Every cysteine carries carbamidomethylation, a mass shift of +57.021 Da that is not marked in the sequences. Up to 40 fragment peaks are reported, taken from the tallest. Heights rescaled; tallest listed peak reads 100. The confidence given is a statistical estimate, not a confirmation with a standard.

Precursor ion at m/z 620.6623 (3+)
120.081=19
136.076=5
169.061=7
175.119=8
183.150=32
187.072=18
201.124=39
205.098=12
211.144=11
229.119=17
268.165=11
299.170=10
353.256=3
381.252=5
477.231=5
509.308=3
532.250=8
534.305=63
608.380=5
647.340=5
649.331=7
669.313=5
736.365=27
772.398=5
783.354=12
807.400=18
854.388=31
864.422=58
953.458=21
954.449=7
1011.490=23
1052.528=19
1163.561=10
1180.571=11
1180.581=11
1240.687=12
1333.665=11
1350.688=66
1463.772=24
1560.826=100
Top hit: EGLPIGIQVVANHNQDR (near certain, 99%)
Modifications: none | Elemental formula: C79H130N26O26 | Monoisotopic mass: 1858.9650 Da | Explained intensity: 58% | Protein: Fatty-acid amide hydrolase 2-B (LOC113492604, A0A7E5VCC2) | Location: 491-507 | Organism: Trichoplusia ni | Measured neutral mass: 1858.965 Da | Order taken from the database: E1-G2, N14-D16
Ions assigned:
b2-H2O 169.06
y1 175.12
internal LP-CO 183.15
b2 187.07
internal LP 211.14
internal GLP 268.17
internal GIQ 299.17
internal GLPI 381.25
y8(2+) 477.23
internal PIGIQ 509.31
y4 532.25
internal PIGIQV 608.38
y11(2+) 647.34
y5 669.31
y14-NH3(2+) 772.40
y6 783.35
y7 854.39
y8 953.46
y9 1052.53
y10-NH3 1163.56
y10 1180.58
y12-NH3 1333.67
y12 1350.69
y13 1463.77
y14 1560.83

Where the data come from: Organisms in this study: Spodoptera frugiperda and Trichoplusia ni. Conditions of this sample: strain: High Five; material: cells; extract: tryptic peptides, high pH reversed-phase prefractionated; method: MaxQuant Andromeda peak list, HCD FTMS. The digestion used trypsin. Fragment peaks have been charge-reduced to 1+ wherever their charge could be determined.